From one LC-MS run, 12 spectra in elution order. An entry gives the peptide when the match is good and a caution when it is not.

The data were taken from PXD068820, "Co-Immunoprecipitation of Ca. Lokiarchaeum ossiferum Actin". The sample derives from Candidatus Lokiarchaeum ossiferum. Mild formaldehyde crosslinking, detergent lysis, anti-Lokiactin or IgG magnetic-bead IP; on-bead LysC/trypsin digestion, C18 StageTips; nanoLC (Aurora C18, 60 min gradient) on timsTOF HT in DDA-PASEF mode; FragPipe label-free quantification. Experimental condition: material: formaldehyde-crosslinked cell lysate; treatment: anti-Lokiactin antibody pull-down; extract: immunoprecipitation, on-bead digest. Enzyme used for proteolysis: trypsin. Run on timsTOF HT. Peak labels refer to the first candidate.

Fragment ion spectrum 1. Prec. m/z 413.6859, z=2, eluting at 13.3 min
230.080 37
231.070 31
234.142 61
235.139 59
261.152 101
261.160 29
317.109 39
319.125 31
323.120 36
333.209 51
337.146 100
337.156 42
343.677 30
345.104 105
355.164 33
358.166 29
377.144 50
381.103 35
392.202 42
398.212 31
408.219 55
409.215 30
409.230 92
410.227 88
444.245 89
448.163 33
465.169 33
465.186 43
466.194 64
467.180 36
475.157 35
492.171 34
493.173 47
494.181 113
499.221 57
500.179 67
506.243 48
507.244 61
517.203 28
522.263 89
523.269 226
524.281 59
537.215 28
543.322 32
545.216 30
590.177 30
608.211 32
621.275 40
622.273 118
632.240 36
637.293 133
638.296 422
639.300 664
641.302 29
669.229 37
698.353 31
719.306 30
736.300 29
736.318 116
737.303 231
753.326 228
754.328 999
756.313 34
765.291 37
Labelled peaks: no ion series assigned
Top candidate: none found

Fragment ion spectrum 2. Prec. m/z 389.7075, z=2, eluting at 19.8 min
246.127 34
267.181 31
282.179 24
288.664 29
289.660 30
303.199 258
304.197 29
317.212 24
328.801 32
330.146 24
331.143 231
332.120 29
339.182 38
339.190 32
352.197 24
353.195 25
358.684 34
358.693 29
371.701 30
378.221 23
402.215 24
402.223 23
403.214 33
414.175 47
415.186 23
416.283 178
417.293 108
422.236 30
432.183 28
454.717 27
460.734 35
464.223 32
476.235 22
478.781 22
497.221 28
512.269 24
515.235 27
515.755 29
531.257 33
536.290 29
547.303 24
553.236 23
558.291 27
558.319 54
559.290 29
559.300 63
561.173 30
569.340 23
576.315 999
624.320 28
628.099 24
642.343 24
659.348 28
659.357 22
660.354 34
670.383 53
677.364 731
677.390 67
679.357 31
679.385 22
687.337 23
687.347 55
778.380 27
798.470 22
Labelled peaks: no ion series assigned
Top candidate: none found

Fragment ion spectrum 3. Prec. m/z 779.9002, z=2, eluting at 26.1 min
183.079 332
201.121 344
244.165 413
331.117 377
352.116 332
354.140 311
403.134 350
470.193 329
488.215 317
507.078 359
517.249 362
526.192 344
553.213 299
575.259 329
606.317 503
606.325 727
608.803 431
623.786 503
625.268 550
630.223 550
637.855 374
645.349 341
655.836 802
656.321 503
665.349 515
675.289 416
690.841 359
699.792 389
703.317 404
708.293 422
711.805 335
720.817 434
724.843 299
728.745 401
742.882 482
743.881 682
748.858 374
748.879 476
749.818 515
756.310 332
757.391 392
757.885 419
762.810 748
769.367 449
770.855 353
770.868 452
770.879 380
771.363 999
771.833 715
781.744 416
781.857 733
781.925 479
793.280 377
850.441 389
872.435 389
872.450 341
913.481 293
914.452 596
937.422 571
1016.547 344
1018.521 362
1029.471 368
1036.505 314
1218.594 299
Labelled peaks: no ion series assigned
Top candidate: unassigned

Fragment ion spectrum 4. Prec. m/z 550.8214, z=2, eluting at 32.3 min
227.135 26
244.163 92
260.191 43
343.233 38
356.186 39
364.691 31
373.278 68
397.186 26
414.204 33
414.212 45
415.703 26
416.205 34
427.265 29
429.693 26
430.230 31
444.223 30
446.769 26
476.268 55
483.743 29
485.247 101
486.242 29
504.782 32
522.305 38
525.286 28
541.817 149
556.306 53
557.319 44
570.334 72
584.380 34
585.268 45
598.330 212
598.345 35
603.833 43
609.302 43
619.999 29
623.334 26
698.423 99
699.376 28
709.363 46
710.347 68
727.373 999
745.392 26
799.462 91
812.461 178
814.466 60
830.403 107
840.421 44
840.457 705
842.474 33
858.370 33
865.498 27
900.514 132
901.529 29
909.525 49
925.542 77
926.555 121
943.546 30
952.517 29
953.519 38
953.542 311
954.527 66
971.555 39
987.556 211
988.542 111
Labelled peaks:
244.163	y2
343.233	y3
584.380	y5
698.423	y6
799.462	y7
900.514	y8
987.556	y9
954.527	b9
227.135	y2-NH3
840.457	b8-NH3
541.817	precursor-H2O²⁺
430.230	internal TTNL
Top candidate: ISTTNLQVPK, probability 95%
Modified residues: none | Theoretical neutral mass: 1099.6237 Da | Precursor mass error: +4.1 ppm | Protein match: NACHT domain-containing protein (NEF87_004914, A0ABY6I1R2) | Residues: 986-995 | Order taken from the database: L6-Q7

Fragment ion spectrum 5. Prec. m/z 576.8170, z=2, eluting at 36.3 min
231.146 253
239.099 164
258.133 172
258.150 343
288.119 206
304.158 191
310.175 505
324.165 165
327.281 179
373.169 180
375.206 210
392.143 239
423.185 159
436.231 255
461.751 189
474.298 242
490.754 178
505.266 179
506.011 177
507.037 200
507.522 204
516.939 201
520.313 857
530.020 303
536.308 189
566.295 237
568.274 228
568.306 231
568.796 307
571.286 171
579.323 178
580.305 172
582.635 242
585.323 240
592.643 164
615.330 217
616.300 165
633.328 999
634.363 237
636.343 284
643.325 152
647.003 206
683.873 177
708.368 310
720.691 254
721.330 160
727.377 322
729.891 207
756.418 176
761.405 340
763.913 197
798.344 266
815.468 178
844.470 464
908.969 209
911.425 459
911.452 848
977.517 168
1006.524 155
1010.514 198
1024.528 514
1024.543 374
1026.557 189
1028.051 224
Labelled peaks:
310.175	y2
520.313	y4
911.452	y7
1024.528	y8
633.328	b5
1006.524	b8
616.300	b5-NH3
568.306	precursor-NH3²⁺
392.143	internal FED
Top candidate: KLFEDPIYK, probability 75%

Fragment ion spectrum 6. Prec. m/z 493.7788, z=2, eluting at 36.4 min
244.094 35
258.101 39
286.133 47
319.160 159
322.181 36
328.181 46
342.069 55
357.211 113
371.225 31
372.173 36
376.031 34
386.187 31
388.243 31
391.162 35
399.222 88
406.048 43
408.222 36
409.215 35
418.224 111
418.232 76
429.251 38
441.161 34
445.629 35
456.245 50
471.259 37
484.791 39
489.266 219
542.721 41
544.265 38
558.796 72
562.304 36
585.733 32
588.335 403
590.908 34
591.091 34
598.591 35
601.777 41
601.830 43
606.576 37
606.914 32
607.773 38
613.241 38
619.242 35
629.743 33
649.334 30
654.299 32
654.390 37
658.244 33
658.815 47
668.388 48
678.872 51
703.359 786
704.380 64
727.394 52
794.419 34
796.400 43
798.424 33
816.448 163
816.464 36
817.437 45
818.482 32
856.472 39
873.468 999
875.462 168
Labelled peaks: no ion series assigned
Top candidate: unassigned

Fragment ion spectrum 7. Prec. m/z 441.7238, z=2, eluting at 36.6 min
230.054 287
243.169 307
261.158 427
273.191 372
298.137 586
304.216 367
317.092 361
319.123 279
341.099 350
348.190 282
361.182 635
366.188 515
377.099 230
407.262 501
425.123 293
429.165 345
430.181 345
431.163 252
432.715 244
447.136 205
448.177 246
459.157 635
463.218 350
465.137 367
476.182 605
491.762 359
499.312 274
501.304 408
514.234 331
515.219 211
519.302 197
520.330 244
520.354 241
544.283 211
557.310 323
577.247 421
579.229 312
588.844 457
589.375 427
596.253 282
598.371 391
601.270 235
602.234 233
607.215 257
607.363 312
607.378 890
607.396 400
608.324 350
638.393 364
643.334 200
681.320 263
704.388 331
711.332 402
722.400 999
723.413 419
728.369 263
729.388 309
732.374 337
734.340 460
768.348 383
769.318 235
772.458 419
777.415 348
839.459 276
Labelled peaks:
407.262	y3
520.354	y4
607.378	y5
722.400	y6
476.182	b4
243.169	y2-NH3
589.375	y5-H2O
704.388	y6-H2O
432.715	precursor-H2O²⁺
Top candidate: C[Carbamidomethyl]DSLFLK, probability 60%

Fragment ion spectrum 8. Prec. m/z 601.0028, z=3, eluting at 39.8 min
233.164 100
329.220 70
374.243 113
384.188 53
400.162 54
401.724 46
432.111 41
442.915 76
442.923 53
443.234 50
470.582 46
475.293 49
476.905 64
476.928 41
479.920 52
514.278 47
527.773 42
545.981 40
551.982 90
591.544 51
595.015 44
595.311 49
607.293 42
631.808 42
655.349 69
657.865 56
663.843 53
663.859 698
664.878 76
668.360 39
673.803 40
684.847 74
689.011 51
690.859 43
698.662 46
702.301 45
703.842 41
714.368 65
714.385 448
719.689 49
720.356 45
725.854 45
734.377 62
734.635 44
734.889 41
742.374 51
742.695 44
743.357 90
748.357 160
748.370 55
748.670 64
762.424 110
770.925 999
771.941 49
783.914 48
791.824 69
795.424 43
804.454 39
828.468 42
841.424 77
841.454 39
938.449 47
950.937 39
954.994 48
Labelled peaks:
663.859	y11²⁺
714.385	y12²⁺
770.925	y13²⁺
551.982	y14³⁺
374.243	b3
475.293	b4
514.278	y8-NH3²⁺
655.349	y11-NH3²⁺
233.164	a2
384.188	internal TPNA
Top candidate: FILTPNAKDDELIRR, probability 60%

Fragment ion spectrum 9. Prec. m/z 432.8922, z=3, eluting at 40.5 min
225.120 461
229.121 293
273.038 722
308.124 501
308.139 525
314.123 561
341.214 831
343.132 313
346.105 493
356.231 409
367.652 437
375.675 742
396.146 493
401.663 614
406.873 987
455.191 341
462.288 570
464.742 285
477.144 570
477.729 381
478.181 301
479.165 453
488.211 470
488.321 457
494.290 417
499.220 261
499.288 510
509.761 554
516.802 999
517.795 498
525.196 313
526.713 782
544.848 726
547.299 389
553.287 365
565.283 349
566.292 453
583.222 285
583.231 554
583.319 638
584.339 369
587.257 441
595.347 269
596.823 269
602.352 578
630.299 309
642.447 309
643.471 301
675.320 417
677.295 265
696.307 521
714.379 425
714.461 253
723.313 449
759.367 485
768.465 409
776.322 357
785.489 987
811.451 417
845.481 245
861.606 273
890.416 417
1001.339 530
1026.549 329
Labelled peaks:
714.461	y6
785.489	y7
583.231	b5
696.307	b6
584.339	y5-NH3
768.465	y7-NH3
Top candidate: DMQHAINQVLK, probability 30%

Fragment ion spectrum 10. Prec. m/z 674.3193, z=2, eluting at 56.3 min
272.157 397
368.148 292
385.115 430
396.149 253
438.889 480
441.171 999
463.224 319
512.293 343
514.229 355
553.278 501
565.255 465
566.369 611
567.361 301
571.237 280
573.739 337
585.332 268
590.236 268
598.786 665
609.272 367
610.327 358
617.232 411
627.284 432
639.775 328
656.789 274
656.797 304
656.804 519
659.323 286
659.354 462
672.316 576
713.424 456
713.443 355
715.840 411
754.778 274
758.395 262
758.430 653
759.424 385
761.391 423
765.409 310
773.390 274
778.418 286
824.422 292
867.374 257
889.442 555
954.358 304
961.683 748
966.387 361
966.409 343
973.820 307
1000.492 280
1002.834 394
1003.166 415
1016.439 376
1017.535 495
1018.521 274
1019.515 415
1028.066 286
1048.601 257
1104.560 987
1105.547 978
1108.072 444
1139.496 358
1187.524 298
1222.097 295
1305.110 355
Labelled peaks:
512.293	y4
659.354	y5
758.430	y6
1017.535	y8
1104.560	y9
590.236	b5
1000.492	y8-NH3
441.171	b4-H2O
966.409	b8-NH3
Top candidate: DQSQMVFFFAK, probability 90%
Modified residues: none | Theoretical neutral mass: 1346.6329 Da | Precursor mass error: -6.6 ppm | Protein match: Uncharacterized protein (NEF87_001882, A0ABY6HRV0) | Residues: 310-320 | Order taken from the database: D1-Q2, Q4-M5, F8-K11

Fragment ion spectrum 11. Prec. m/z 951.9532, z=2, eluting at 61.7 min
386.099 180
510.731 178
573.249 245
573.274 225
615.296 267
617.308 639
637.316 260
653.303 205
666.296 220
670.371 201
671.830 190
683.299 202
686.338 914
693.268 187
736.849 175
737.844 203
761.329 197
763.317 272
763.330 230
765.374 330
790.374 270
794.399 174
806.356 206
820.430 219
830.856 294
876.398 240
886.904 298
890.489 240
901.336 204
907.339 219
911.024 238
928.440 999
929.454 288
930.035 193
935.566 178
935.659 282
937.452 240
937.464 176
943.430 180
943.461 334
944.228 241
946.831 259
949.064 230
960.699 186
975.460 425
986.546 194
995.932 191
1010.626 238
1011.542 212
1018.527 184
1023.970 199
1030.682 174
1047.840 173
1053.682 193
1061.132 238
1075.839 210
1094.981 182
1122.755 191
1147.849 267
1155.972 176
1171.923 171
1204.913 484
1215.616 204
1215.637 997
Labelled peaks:
637.316	y5
765.374	y6
928.440	y7
763.317	b6
876.398	b7
975.460	b8
886.904	y14-NH3²⁺
943.430	precursor-NH3²⁺
Top candidate: IEEFEDLVYQDFDIK, probability 85%
Modified residues: none | Theoretical neutral mass: 1901.8935 Da | Precursor mass error: -0.9 ppm | Protein match: PGF-CTERM sorting domain-containing protein (NEF87_000673, A0ABY6HM55) | Residues: 100-114 | Order taken from the database: I1-D6, D11-K15

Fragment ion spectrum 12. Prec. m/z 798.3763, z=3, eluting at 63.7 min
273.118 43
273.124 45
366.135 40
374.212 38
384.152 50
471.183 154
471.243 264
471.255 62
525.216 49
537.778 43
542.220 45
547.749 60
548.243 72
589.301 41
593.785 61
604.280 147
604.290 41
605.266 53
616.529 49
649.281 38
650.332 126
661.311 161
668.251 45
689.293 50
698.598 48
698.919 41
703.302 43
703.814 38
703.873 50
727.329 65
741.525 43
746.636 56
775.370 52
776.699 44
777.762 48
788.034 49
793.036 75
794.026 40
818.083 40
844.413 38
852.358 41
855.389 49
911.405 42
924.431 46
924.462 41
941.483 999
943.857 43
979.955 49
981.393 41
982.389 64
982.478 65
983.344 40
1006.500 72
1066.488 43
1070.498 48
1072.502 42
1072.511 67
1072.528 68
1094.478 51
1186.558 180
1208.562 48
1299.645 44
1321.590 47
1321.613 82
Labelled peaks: no ion series assigned
Top candidate: unidentified